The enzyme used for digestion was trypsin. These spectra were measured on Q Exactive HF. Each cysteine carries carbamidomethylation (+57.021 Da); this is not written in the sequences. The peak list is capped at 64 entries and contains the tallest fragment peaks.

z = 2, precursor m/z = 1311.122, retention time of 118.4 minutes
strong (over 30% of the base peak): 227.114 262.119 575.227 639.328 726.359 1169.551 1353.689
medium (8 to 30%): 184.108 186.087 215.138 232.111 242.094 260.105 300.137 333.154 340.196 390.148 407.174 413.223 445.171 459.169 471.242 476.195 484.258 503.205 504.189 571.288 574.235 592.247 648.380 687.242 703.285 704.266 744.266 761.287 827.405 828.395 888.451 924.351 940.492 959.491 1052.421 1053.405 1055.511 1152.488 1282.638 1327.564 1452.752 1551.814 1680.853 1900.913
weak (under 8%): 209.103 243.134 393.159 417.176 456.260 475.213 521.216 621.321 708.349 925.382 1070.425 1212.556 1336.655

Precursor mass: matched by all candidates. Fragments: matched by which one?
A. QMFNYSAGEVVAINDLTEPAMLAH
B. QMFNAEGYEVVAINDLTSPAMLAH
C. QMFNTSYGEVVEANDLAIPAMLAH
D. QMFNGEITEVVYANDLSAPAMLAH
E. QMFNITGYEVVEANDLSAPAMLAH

Choice B, QMFNAEGYEVVAINDLTSPAMLAH. Matched fragment ions of the b and y series: 7 for A, 20 for B, 7 for C, 7 for D and 8 for E.

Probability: 0.99
Peak assignments: 227.114 -> y2; 340.196 -> y3; 471.242 -> y4; 639.328 -> y6; 726.359 -> y7; 827.405 -> y8; 940.492 -> y9; 1055.511 -> y10; 1169.551 -> y11; 1282.638 -> y12; 1353.689 -> y13; 1452.752 -> y14; 1551.814 -> y15; 1680.853 -> y16; 1900.913 -> y18; 260.105 -> b2; 407.174 -> b3; 521.216 -> b4; 592.247 -> b5; 1070.425 -> b9; 209.103 -> y2-H2O; 708.349 -> y7-H2O; 1336.655 -> y13-NH3; 242.094 -> b2-H2O; 390.148 -> b3-NH3; 503.205 -> b4-H2O; 504.189 -> b4-NH3; 574.235 -> b5-H2O; 575.227 -> b5-NH3; 703.285 -> b6-H2O; 704.266 -> b6-NH3; 761.287 -> b7-NH3; 924.351 -> b8-NH3; 1052.421 -> b9-H2O; 1053.405 -> b9-NH3; 232.111 -> a2; 186.087 -> int(NA); 215.138 -> int(LT); 262.119 -> int(FN); 300.137 -> int(PAM); 333.154 -> int(FNA); 393.159 -> int(MFN); 413.223 -> int(PAML); 484.258 -> int(PAMLA)